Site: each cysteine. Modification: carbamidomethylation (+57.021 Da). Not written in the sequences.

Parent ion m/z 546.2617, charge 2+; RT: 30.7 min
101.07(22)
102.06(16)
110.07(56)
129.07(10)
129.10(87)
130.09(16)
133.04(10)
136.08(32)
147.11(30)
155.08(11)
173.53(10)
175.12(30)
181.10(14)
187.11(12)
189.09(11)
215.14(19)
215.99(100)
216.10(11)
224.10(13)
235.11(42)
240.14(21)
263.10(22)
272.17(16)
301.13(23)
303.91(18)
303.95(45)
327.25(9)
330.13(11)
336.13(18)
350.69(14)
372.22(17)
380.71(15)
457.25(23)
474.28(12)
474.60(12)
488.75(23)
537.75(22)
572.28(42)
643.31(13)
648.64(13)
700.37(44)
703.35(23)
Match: DFEKDANPR
Match confidence: high, 99%
Other contenders: none found
Formula: C46H70N14O17 | Theoretical neutral mass: 1090.5043 Da | Precursor mass error: +4.1 ppm | Bond coverage: 7 of 8 | From protein: Peptidyl-prolyl cis-trans isomerase FKBP7 (Fkbp7, O54998) | Residues: 173-181 | Stretches of unproven order: A6-N7
Explained peaks:
102.06	imm E
175.12	y1
235.11	a2
263.10	b2
272.17	y2
350.69	y6++
457.25	y4
488.75	y8++
537.75	parent-NH3++
572.28	y5
700.37	y6

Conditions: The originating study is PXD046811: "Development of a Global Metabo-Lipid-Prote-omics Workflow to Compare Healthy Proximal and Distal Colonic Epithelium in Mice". Sample organism: Mus musculus. Experimental condition: genotype: wild type; health: healthy. Digest: trypsin. Which instrument and fragmentation? Q Exactive HF-X and HCD.